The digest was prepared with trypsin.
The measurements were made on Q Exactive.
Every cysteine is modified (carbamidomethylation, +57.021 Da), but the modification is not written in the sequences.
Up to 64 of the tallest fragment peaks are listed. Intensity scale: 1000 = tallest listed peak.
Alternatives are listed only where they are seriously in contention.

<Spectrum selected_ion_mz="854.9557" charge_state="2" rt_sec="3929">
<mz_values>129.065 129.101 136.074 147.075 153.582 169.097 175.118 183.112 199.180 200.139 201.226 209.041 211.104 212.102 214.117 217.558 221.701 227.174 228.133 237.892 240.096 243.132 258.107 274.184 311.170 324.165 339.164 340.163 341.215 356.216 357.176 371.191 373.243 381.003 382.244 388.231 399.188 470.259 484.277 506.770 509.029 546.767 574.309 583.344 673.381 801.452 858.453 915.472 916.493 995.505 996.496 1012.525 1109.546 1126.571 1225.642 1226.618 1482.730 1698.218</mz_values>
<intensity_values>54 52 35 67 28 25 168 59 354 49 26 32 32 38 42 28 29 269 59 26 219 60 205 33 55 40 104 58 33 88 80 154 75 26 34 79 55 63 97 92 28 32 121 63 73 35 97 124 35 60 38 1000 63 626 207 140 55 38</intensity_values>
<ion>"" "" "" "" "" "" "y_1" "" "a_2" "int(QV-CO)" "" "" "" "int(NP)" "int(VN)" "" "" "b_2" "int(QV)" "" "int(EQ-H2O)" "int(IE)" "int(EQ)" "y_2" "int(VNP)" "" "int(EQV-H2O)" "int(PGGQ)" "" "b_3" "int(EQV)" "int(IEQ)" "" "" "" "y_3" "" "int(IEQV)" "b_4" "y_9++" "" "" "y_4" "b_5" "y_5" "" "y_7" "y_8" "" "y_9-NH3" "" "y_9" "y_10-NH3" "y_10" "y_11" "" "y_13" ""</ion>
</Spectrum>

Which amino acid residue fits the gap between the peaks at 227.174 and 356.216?
Difference 129.042, in line with glutamate (E) (residue mass 129.043).

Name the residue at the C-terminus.
Arginine, R.

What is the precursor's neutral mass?
Computed: 1707.897 Da. Method: (m/z − 1.00728) × 2.

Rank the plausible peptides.
* LIEQVNPGGQVWNVR - confident

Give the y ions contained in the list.
y1, y2, y3, y4, y5, y7, y8, y9, y10, y11 and y13.

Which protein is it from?
Putative Nitrite oxidoreductase, beta subunit (NITMOv2_4027, A0A0K2GHK9), residues 82 to 96 (shared; other genes: 4).

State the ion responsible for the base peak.
What appears at m/z 1012.525 is y_9, namely the last 9 residues (PGGQVWNVR), charge 1+.

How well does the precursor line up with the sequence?
From the calculated m/z, 854.9601, an error of -5.1 ppm follows.